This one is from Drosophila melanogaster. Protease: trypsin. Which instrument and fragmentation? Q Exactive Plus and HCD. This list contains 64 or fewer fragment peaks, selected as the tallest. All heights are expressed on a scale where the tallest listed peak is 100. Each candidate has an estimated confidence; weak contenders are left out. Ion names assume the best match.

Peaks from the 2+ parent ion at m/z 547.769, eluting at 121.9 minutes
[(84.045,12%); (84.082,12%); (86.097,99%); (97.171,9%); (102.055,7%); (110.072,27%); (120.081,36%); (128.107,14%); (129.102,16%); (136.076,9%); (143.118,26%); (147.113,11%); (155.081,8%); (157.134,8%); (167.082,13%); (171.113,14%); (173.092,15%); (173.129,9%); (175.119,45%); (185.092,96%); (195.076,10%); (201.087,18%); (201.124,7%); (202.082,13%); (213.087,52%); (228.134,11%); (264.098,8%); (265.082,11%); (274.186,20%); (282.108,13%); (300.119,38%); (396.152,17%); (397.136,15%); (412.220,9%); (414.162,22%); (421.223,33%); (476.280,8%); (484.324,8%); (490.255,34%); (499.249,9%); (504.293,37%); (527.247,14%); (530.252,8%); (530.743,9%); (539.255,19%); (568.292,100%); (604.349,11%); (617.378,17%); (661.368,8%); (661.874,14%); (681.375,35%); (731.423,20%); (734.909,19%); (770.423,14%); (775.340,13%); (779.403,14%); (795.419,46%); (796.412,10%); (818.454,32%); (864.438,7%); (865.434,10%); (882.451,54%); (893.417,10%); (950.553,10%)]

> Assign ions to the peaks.
y1 175.119, y2 274.186, y3 421.223, y4 568.292, y5 681.375, y6 795.419, y7 882.451, y8^2 490.255, b2 213.087, b3 300.119, b4 414.162, b5 527.247, y4-CH4SO 504.293, y5-CH4SO 617.378, y6-CH4SO 731.423, y7-CH4SO 818.454, y7-H2O 864.438, b2-H2O 195.076, b3-H2O 282.108, b4-H2O 396.152, b4-NH3 397.136, a2 185.092, a5 499.249, prec-NH3^2 539.255, internal-SN 202.082, internal-NL 228.134, internal-PSNL 412.220, immonium L/I 86.097, immonium F 120.081

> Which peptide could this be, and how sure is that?
1. DPSNLFM(ox)VR | very strong, 99%

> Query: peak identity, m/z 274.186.
m/z 274.186, ion y2, the last 2 residues (VR), charge 1+.

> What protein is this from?
26S proteasome non-ATPase regulatory subunit 2 (Rpn1, Q9VW54), residues 766 to 774.

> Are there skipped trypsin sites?
Missed cleavages: none.

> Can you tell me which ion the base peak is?
The peak at m/z 568.292 belongs to y4, i.e. the last 4 residues (FMVR), charge 1+.